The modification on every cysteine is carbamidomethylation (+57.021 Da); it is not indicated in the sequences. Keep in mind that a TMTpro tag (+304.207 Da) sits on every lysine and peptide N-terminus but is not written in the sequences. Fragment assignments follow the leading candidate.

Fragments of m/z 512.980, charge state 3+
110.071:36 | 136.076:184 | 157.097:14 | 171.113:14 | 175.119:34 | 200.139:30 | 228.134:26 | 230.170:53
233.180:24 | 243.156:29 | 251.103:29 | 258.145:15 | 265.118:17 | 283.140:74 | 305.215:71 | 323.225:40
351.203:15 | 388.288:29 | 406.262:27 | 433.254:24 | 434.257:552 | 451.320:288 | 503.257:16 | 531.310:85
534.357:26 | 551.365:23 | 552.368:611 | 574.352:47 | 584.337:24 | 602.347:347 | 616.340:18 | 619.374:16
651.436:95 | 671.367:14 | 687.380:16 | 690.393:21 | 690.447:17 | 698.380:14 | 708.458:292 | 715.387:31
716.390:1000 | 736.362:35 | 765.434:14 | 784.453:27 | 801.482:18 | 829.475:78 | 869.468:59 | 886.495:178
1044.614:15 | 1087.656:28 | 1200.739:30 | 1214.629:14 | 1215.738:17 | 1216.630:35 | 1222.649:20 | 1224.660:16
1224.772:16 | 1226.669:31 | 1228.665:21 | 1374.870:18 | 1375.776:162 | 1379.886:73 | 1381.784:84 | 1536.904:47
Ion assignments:
m/z 451.320: y1
m/z 552.368: y2
m/z 651.436: y3
m/z 708.458: y4
m/z 434.257: b1
m/z 531.310: b2
m/z 602.347: b3
m/z 716.390: b4
m/z 829.475: b5
m/z 886.495: b6
m/z 534.357: y2-H2O
m/z 690.447: y4-H2O
m/z 584.337: b3-H2O
m/z 698.380: b4-H2O
m/z 869.468: b6-NH3
m/z 406.262: a1
m/z 574.352: a3
m/z 801.482: a5
m/z 157.097: int. GV
m/z 171.113: int. IG
m/z 200.139: int. NI-CO
m/z 228.134: int. NI
m/z 258.145: int. GVT
m/z 283.140: int. PAN
m/z 305.215: intact tag
Candidates: {"EPANIGVTK": "high, 99%"}
Modified residues: only the fixed ones; Formula: C56[13C]14H119N13[15N]4O20; Intensity explained: 74%; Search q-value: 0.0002; Protein: Tubulin polymerization-promoting protein family member 3 (Tppp3, Q5PPN5); Location: 107-115; Taxon: Rattus norvegicus; Precursor neutral mass: 1535.918 Da

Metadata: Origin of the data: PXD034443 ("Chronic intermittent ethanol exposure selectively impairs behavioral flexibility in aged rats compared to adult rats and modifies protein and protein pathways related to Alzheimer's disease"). Taxonomy: Rattus norvegicus. Recorded for this sample: material: hippocampus; time: young adult (8 weeks old at start); tmt mix: ethanol gavage and water gavage rats; fraction: 3. Protein cleavage by trypsin. The instrument in this experiment was Q Exactive HF.